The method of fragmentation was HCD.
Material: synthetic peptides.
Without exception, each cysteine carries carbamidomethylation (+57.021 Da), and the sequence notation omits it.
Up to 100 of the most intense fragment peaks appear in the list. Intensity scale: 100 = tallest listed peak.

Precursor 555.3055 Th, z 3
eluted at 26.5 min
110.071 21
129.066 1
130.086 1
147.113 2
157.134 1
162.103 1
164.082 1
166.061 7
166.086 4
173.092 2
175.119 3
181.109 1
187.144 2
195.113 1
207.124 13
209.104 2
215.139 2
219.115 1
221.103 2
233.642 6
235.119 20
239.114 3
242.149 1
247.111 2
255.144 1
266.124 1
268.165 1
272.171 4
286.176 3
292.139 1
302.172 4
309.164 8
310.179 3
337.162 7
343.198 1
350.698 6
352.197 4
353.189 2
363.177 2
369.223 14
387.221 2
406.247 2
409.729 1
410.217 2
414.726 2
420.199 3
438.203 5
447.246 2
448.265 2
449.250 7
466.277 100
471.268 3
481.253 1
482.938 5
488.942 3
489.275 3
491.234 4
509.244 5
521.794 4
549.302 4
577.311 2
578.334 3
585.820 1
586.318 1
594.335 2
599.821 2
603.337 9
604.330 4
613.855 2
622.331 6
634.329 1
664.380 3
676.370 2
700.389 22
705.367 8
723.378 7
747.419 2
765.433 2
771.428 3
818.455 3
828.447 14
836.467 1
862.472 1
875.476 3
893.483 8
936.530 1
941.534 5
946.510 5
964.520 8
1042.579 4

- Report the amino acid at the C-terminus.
  R = arginine.

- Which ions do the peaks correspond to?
    110.071 immonium H
  129.066 b(2)
  173.092 int TA
  175.119 y(1)
  181.109 int AH-CO
  187.144 int LT-CO
  195.113 int PP
  207.124 int PH-CO
  209.104 int AH
  215.139 int LT
  221.103 int HT-H2O
  233.642 y(4)^2
  235.119 int PH
  239.114 int HT
  242.149 int LGA
  255.144 y(2)-NH3
  266.124 int GAH
  268.165 int TAL-H2O
  272.171 y(2)
  286.176 int TAL
  302.172 y(5)^2
  309.164 a(4)
  337.162 b(4)
  343.198 int TLGA
  350.698 y(6)^2
  352.197 y(3)-NH3
  353.189 b(8)-H2O^2
  363.177 int GAPH
  369.223 y(3)
  387.221 int TALT
  409.729 b(9)-H2O^2
  414.726 y(8)^2
  420.199 b(5)-H2O
  447.246 b(10)^2
  448.265 y(4)-H2O
  449.250 y(4)-NH3
  466.277 y(4)
  471.268 y(9)^2
  481.253 a(6)
  488.942 y(14)^3
  489.275 y(14)^3 iso1
  491.234 b(6)-H2O
  509.244 b(6)
  521.794 y(10)^2
  549.302 precursor-H2O^3
  578.334 y(11)^2
  594.335 a(7)
  599.821 b(13)^2
  603.337 y(5)
  613.855 y(12)^2
  622.331 b(7)
  664.380 y(13)^2
  700.389 y(6)
  705.367 b(8)-H2O
  723.378 b(8)
  771.428 y(7)
  818.455 b(9)-H2O
  828.447 y(8)
  836.467 b(9)
  875.476 b(10)-H2O
  893.483 b(10)
  936.530 a(11)
  941.534 y(9)
  946.510 b(11)-H2O
  964.520 b(11)
  1042.579 y(10)

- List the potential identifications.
  AGAHTALTLGAPHPPPR
Est. probability: 99%